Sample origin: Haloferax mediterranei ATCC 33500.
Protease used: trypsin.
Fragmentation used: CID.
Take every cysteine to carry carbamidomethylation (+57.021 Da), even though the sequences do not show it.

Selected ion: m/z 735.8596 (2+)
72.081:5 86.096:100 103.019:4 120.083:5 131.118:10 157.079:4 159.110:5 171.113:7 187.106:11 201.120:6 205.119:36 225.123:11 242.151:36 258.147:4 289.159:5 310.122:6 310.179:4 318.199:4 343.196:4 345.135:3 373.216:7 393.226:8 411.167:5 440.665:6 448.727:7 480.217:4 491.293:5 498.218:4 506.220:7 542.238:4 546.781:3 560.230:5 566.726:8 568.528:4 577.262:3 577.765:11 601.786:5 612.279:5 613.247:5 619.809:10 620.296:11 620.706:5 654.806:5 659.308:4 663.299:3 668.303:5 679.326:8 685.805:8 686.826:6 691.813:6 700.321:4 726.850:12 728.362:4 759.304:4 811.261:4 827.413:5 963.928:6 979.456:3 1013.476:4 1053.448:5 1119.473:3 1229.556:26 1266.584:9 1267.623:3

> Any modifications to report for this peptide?
No modifications to list.

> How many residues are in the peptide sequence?
The peptide has 14 residues.

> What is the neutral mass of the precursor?
With 1.00728 as the proton mass, (m/z − 1.00728) × 2 = 1469.705 Da.

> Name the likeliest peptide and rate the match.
{"IQTDADVHGDTISV": 0.99}

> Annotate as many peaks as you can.
72.081 is imm. V, 86.096 is imm. L/I, 187.106 is y2-18, 205.119 is y2, 225.123 is b2-17, 242.151 is b2, 318.199 is y3, 343.196 is b3, 577.262 is b11^2, 668.303 is b13-18^2, 679.326 is y13^2, 726.850 is parent-18^2, 728.362 is y7, 827.413 is y8, 1013.476 is y10, 1229.556 is y12, 1266.584 is b12

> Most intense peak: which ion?
That peak, m/z 86.096, is imm. L/I: the immonium ion of leucine or isoleucine.

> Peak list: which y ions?
y2, y3, y7, y8, y10, y12 and y13.

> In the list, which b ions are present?
b2, b3, b11 and b12.

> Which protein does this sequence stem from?
Uncharacterized protein (HFX_5226, I3R9Z8), residues 58 to 71.